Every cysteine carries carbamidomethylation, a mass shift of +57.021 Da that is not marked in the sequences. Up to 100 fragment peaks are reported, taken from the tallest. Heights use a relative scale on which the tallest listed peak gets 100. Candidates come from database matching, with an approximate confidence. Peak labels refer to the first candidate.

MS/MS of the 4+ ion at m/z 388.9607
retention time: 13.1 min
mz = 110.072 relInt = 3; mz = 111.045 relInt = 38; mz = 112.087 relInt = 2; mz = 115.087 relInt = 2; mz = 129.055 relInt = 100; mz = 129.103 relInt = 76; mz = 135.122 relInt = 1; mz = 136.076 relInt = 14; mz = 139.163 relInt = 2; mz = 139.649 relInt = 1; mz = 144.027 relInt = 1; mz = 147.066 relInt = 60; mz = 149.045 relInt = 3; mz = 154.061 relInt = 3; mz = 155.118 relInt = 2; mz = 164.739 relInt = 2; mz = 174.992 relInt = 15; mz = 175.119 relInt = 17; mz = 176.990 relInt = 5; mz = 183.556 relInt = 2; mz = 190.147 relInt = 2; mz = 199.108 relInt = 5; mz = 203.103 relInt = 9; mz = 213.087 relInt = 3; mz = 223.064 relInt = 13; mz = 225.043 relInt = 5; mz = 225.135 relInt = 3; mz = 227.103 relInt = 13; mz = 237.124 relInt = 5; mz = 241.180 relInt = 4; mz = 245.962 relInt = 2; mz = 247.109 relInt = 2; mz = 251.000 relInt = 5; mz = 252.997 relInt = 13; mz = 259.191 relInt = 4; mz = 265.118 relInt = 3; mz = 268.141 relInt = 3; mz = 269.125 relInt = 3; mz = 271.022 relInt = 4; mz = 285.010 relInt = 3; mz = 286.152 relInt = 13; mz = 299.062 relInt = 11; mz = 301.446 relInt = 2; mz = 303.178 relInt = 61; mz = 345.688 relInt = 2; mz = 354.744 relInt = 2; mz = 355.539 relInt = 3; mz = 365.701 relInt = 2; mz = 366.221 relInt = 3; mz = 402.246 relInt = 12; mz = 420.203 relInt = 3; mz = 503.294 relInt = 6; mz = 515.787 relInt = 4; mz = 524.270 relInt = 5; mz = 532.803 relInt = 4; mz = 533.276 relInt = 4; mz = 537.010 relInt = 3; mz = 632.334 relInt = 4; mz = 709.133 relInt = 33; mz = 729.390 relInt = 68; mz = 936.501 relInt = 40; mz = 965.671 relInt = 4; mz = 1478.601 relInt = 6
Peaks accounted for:
175.12 y1
303.18 y2
402.25 y3
503.29 y4
632.33 y5
729.39 y6
286.15 y2-NH3
112.09 R-NH3 immonium
136.08 Y immonium
ID: MKTYTAKPETVQR 99%
PTMs: none; Calculated mass: 1551.8079 Da; Error: +3.7 ppm; Bonds covered: 6 of 12; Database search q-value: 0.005; Source protein: Large ribosomal subunit protein uL13 (rplM, Q9HVY2); Species: Pseudomonas aeruginosa; Measured neutral mass: 1551.814 Da

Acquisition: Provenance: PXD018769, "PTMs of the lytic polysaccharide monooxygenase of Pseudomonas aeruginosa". The sample is from Pseudomonas aeruginosa. Conditions of this sample: material: purified CbpD protein. Digested with trypsin. Data acquired on Q Exactive.